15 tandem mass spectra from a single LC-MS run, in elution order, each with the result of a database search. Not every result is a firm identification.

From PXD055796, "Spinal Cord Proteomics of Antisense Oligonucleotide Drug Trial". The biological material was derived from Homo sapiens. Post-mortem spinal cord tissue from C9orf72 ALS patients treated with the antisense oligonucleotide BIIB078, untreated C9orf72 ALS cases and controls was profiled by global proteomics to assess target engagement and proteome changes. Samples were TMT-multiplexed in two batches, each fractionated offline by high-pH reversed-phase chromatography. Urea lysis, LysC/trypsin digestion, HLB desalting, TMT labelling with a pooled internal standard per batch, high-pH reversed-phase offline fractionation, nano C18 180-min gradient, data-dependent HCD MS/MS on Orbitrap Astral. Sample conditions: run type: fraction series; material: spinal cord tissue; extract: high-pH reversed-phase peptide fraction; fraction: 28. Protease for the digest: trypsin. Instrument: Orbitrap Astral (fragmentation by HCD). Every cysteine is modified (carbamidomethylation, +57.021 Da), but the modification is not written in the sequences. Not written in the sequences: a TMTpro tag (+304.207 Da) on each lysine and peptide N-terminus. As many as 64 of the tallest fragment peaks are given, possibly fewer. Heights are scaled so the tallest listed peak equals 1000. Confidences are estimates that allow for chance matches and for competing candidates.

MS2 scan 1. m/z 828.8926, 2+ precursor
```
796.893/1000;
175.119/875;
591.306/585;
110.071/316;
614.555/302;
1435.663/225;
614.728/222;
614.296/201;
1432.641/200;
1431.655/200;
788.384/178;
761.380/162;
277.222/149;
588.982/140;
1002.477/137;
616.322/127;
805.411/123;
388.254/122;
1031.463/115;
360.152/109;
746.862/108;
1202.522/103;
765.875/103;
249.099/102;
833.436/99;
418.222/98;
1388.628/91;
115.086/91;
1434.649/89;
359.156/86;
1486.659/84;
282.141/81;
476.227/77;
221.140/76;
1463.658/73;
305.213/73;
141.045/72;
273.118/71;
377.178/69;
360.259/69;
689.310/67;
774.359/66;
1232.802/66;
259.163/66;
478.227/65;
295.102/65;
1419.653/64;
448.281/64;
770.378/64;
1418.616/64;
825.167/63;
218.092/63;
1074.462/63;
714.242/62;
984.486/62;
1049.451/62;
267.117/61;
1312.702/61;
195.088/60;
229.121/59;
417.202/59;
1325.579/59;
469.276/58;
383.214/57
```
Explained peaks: y_1 = 175.119 | y_2-NH3 = 273.118 | whole tag = 305.213 | y_3-NH3 = 360.152 | y_3 = 377.178 | y_4 = 478.227 | y_5 = 591.306 | y_6-NH3 = 689.310 | y_7-NH3 = 788.384 | parent-CH4SO++ = 796.893 | y_7 = 805.411 | b_7-CH4SO = 1002.477 | b_7-NH3 = 1049.451 | y_10-NH3 = 1074.462
Candidate sequences:
1) M[Oxidation]NNGDVDLTSDR 90%

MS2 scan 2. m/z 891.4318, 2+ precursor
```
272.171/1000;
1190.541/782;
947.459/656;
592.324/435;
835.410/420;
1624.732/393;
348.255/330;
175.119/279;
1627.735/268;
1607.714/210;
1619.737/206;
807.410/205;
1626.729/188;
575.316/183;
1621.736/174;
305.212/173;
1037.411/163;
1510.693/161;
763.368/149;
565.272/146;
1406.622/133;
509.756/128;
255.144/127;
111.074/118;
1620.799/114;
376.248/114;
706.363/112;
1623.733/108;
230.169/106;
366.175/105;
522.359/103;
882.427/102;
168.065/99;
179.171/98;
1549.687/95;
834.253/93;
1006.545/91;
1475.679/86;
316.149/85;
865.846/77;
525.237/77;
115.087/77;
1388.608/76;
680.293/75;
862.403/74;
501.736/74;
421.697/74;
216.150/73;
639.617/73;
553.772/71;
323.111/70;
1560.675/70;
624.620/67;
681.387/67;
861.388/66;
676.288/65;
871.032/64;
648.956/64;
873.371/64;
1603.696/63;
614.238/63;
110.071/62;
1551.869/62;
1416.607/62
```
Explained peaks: y_1 = 175.119 | y_2-NH3 = 255.144 | y_2 = 272.171 | whole tag = 305.212 | a_1 = 348.255 | b_1 = 376.248 | b_3 = 592.324 | int(PSQFSE) = 676.288 | b_4 = 706.363 | y_6 = 763.368 | a_5 = 807.410 | b_5 = 835.410 | parent-H2O++ = 882.427 | y_8 = 947.459 | y_10 = 1190.541 | y_12-H2O = 1388.608 | y_12 = 1406.622 | b_11 = 1510.693
Candidate sequences:
1) ATDNEPSQFSEPR 99%

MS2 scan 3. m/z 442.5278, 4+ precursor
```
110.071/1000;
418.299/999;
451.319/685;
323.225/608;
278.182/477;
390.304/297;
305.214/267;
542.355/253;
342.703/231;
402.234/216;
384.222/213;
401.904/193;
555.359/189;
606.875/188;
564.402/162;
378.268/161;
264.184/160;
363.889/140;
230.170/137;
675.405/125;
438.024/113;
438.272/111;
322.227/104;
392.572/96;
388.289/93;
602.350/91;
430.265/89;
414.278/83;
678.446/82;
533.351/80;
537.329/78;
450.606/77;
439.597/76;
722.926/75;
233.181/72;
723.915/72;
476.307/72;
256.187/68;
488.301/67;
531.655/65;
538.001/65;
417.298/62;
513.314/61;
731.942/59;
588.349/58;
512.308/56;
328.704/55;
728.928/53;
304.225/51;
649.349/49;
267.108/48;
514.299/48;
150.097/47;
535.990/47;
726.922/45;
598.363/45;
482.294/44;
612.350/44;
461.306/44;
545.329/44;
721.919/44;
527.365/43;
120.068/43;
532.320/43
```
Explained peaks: immonium H = 110.071 | int(HE) = 267.108 | b_2++ = 278.182 | whole tag = 305.214 | b_3++ = 342.703 | a_1 = 390.304 | b_1 = 418.299 | parent-H2O++++ = 438.024 | parent-NH3++++ = 438.272 | b_6+++ = 439.597 | y_6+++ = 450.606 | y_1 = 451.319 | a_2 = 527.365 | y_4-H2O++ = 533.351 | y_4++ = 542.355 | b_2 = 555.359 | y_5-NH3++ = 598.363 | y_5++ = 606.875 | y_6++ = 675.405
Candidate sequences:
1) LHEAEKK 85%
2) anything else 15%

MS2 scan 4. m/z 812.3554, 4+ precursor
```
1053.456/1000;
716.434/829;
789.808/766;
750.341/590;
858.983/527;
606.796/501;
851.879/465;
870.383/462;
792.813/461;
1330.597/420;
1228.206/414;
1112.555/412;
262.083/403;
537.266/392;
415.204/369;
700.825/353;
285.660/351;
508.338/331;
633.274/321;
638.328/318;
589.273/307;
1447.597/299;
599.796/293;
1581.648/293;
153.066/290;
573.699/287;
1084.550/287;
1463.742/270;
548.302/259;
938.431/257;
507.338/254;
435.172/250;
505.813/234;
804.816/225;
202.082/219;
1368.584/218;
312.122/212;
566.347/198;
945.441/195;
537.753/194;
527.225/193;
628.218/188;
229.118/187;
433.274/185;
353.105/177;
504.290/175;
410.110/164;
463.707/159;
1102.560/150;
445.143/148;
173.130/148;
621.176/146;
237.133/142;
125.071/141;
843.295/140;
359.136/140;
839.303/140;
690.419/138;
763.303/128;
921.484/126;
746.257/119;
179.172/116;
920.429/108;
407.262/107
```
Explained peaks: b_2 = 433.274 | y_2 = 508.338 | b_3 = 548.302 | y_8-H2O++ = 599.796 | y_10-NH3++ = 700.825 | y_4 = 716.434 | b_6 = 938.431 | b_7 = 1053.456 | y_7-H2O = 1084.550 | y_7 = 1102.560
Candidate sequences:
1) GADCTEDVDECAMANSNPCEHAGK 90%

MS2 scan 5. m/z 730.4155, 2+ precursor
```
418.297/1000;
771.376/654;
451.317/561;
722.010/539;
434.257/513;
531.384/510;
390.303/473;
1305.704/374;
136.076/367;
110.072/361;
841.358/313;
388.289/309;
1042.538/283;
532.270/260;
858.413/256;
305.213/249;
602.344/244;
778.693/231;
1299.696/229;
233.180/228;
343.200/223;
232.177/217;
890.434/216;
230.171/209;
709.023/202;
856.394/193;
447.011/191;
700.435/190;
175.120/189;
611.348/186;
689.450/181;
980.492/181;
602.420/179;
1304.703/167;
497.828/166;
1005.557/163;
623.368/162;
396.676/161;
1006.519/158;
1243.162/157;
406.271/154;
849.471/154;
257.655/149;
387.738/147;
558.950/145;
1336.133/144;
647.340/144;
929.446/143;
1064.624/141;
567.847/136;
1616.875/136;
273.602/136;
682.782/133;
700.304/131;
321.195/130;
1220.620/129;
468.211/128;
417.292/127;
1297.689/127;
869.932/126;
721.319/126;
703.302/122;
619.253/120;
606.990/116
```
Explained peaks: whole tag = 305.213 | a_1 = 390.303 | b_1 = 418.297 | y_1 = 451.317 | b_2 = 531.384 | b_3 = 602.420 | y_2 = 611.348 | b_4 = 689.450 | y_3 = 771.376 | b_5 = 849.471 | y_4 = 858.413 | y_5 = 929.446 | y_6 = 1042.538
Candidate sequences:
1) LLASCCK 99%

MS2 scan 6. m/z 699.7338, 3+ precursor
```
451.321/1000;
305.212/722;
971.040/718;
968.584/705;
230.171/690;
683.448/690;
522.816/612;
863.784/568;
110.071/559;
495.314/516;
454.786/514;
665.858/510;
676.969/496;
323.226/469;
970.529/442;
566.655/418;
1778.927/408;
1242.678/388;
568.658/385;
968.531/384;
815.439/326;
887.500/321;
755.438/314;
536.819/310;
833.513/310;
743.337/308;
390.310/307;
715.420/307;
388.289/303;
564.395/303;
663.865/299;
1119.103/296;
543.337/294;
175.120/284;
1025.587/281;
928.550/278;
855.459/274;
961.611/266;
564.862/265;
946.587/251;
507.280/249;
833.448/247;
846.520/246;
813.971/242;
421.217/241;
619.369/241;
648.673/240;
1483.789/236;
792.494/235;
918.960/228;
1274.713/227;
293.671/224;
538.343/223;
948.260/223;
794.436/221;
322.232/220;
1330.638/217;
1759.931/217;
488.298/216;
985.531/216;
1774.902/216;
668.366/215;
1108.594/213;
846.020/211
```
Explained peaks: whole tag = 305.212 | y_1 = 451.321 | b_4++ = 536.819 | y_3 = 668.366 | b_7++ = 715.420 | y_4 = 815.439 | y_6 = 1025.587
Candidate sequences:
1) KGDYPLFGCK 90%

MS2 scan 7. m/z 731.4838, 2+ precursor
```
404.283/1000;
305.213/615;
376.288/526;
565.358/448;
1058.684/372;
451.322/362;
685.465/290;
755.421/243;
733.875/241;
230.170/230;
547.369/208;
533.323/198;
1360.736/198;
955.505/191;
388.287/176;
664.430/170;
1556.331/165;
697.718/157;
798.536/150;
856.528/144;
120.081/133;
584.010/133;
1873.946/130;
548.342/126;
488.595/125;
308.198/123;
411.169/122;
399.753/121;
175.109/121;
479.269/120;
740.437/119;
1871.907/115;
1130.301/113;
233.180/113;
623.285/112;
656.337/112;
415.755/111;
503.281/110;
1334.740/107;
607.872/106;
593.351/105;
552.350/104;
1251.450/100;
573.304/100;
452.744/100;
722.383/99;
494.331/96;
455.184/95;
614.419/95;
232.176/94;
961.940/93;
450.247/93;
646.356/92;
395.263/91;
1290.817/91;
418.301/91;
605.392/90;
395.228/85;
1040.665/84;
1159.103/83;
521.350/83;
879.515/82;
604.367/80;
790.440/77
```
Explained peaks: whole tag = 305.213 | a_1 = 376.288 | int(PLAI) = 395.263 | b_1 = 404.283 | y_1 = 451.322 | int(PLAIV) = 494.331 | y_2-NH3 = 548.342 | y_2 = 565.358 | b_3 = 614.419 | y_3 = 664.430 | b_4 = 685.465 | b_5 = 798.536 | y_7 = 1058.684
Candidate sequences:
1) VPLAIVNK 99%

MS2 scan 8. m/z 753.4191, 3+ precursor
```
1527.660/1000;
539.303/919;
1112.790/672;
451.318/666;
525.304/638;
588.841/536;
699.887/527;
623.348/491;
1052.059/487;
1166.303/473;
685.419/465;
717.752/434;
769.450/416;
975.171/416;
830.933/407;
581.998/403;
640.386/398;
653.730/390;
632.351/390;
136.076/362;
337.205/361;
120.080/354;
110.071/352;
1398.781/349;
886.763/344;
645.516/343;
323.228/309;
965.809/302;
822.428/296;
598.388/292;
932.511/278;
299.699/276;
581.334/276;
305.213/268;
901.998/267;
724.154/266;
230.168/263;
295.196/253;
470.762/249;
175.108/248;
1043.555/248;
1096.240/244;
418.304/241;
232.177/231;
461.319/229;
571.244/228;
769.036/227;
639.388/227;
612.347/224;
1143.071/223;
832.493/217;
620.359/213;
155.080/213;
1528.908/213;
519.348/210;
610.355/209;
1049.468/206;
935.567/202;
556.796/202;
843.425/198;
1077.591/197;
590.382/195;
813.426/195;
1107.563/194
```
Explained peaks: immonium F = 120.080 | immonium Y = 136.076 | y_2++ = 299.699 | whole tag = 305.213 | b_3++ = 337.205 | y_1 = 451.318 | b_1 = 461.319 | b_6++ = 539.303 | b_7++ = 588.841 | y_2 = 598.388 | b_8-H2O++ = 623.348 | b_8++ = 632.351 | y_3 = 685.419 | b_4-NH3 = 769.450 | b_11-NH3++ = 822.428 | b_11++ = 830.933 | y_4 = 832.493 | b_5-NH3 = 932.511 | b_6 = 1077.591
Candidate sequences:
1) RPDIYQVSYFSFK 99%

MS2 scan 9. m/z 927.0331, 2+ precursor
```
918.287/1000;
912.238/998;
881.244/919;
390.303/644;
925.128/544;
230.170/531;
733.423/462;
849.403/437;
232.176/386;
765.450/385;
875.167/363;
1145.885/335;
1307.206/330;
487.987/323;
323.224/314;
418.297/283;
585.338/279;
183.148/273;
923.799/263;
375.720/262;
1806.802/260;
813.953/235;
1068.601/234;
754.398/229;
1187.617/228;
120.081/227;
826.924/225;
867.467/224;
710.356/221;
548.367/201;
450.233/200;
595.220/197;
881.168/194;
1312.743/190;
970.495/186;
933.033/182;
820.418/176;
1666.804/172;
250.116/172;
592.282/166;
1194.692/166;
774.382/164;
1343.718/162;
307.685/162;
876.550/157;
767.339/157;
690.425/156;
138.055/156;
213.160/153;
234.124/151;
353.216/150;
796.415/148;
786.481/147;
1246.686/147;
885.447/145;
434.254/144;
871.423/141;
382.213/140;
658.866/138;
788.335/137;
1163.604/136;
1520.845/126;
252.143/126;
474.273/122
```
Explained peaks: a_1 = 390.303 | b_1 = 418.297 | b_3 = 733.423 | y_3 = 765.450
Candidate sequences:
1) LWEVAGQWQK 75%
2) anything else 25%

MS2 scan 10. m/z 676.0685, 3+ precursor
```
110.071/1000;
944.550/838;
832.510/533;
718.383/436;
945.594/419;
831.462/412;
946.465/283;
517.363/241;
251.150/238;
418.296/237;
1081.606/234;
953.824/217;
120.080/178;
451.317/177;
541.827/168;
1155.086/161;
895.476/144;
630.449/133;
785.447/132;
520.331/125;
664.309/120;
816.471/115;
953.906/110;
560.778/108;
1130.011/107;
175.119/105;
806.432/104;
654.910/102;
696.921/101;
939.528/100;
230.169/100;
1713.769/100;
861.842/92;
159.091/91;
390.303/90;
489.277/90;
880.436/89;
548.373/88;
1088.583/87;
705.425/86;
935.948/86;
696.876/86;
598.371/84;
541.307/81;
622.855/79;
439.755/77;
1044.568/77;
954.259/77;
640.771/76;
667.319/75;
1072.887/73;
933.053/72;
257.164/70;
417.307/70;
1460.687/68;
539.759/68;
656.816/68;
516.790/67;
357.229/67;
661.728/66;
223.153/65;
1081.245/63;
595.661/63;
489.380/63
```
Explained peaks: immonium H = 110.071 | y_1 = 175.119 | int(LH-CO) = 223.153 | int(LH) = 251.150 | y_2-NH3 = 257.164 | a_1 = 390.303 | b_1 = 418.296 | y_4 = 489.277 | a_2 = 489.380 | b_2 = 517.363 | y_9++ = 541.307 | b_7++ = 541.827 | b_8++ = 598.371 | b_3 = 630.449 | b_9++ = 654.910 | b_10++ = 705.425 | y_6 = 718.383 | y_7 = 831.462 | b_5 = 832.510 | y_8 = 944.550 | b_6 = 945.594 | y_9 = 1081.606
Candidate sequences:
1) LVLSDLHLLTQSQVR 99%

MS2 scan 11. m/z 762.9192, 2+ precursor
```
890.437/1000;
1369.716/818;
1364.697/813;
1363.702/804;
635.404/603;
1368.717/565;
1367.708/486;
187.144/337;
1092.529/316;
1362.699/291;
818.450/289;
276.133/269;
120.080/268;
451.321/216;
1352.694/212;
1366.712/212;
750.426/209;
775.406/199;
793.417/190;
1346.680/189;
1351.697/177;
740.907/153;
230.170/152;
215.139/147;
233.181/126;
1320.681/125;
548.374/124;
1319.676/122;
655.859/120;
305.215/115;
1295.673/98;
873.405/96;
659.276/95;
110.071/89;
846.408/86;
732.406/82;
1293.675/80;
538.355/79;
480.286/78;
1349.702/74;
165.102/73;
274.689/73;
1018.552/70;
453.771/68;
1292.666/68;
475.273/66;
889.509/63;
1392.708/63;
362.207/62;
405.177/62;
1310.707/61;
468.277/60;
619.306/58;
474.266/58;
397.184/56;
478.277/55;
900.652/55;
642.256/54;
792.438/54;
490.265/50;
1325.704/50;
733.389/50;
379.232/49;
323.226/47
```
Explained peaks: immonium H = 110.071 | whole tag = 305.215 | y_1 = 451.321 | y_2 = 538.355 | y_3 = 635.404 | b_5 = 890.437
Candidate sequences:
1) TTDHMPSK 85%
2) anything else 15%

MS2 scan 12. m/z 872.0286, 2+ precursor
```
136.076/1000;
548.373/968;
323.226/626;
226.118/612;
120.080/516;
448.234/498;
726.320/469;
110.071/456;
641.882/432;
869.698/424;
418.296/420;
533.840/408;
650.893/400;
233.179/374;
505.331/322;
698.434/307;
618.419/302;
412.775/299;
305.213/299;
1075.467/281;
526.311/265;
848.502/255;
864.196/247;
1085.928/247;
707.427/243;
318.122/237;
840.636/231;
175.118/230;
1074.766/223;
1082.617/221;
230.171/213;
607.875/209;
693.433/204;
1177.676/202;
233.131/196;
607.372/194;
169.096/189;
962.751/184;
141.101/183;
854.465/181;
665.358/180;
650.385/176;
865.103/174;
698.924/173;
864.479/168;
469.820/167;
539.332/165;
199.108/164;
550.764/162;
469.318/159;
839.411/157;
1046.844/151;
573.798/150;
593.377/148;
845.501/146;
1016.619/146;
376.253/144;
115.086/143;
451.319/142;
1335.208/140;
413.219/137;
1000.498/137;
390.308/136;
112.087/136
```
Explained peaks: immonium F = 120.080 | whole tag = 305.213 | a_1 = 390.308 | b_1 = 418.296 | y_1 = 451.319 | b_2 = 505.331 | y_2 = 548.373 | b_3 = 618.419 | b_5 = 848.502 | b_7 = 1082.617 | b_8-H2O = 1177.676
Candidate sequences:
1) LSLTEFSLPK 99%

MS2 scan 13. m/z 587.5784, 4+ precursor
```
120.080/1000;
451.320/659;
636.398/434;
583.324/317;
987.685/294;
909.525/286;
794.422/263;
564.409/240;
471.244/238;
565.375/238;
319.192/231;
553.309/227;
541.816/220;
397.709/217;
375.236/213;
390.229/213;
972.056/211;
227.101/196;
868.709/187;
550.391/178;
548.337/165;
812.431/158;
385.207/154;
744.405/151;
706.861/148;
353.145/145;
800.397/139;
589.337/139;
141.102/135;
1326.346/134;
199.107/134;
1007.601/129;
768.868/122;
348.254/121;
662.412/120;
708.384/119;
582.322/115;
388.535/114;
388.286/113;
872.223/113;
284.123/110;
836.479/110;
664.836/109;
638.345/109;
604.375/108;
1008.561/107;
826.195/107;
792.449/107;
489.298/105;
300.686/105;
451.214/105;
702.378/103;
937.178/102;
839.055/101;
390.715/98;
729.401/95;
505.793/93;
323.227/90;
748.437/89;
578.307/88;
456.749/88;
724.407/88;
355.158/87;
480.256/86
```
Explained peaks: immonium F = 120.080 | int(PEG) = 284.123 | int(APEG) = 355.158 | y_1 = 451.320 | y_2-NH3 = 548.337 | y_8++ = 553.309 | b_2 = 583.324 | y_3 = 636.398 | b_4-H2O = 794.422 | b_4 = 812.431 | y_7 = 1008.561
Candidate sequences:
1) FMQTFVLAPEGSVANK 90%

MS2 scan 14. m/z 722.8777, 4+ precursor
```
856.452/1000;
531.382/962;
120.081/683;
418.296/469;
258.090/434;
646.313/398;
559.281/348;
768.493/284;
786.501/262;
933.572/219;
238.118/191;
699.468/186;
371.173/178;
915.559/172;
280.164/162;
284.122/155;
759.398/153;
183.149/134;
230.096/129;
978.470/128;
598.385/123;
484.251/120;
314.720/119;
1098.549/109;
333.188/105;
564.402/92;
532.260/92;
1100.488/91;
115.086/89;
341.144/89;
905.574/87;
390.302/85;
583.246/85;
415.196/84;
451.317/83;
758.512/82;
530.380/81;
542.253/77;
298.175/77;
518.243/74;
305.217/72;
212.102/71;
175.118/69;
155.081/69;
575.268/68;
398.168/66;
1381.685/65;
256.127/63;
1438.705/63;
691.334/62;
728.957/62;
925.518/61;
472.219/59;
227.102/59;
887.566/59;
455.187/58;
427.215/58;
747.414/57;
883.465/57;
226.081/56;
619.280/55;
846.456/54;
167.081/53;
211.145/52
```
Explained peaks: immonium F = 120.081 | int(GP) = 155.081 | y_1 = 175.118 | int(LP-CO) = 183.149 | int(LP) = 211.145 | int(GPG) = 212.102 | int(PE) = 227.102 | int(PC-CO) = 230.096 | int(PAS-H2O) = 238.118 | int(PAS) = 256.127 | int(PC) = 258.090 | int(PLS-H2O) = 280.164 | int(PGE) = 284.122 | int(PLS) = 298.175 | y_3 = 333.188 | int(GPGE) = 341.144 | int(PCI) = 371.173 | a_1 = 390.302 | int(PGEN) = 398.168 | b_1 = 418.296 | int(LSPE) = 427.215 | y_9-NH3++ = 484.251 | int(FPCI) = 518.243 | b_2 = 531.382 | y_5-NH3 = 542.253 | y_5 = 559.281 | y_6 = 646.313 | y_13++ = 691.334 | b_4 = 699.468 | a_5 = 758.512 | y_7 = 759.398 | b_5-H2O = 768.493 | b_5 = 786.501 | y_8 = 856.452 | a_6 = 905.574 | b_6-H2O = 915.559 | b_6 = 933.572 | y_18++ = 978.470 | y_10 = 1098.549 | y_13 = 1381.685 | y_14 = 1438.705
Candidate sequences:
1) LLPASFPCIFGPGENQPLSPEASR 99%

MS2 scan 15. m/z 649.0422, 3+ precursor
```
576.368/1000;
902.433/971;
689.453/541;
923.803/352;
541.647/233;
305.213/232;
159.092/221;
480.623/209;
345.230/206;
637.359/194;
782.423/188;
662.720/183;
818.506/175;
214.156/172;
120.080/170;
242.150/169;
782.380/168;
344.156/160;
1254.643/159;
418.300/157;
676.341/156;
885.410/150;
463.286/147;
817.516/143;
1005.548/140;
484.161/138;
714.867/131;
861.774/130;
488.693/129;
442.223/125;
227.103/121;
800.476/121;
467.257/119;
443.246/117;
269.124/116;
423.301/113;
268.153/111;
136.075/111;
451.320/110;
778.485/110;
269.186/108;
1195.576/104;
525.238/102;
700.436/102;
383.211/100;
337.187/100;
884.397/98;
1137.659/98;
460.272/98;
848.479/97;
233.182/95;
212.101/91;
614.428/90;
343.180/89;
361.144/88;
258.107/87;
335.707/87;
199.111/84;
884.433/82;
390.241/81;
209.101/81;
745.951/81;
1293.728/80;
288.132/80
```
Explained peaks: int(LGA) = 242.150 | int(GAE) = 258.107 | whole tag = 305.213 | b_2 = 463.286 | b_3 = 576.368 | y_6 = 676.341 | b_4 = 689.453 | b_5-NH3 = 800.476 | b_5 = 817.516 | y_8-H2O = 884.433 | y_8-NH3 = 885.410 | y_8 = 902.433
Candidate sequences:
1) ASLLQILPEMLGAER 90%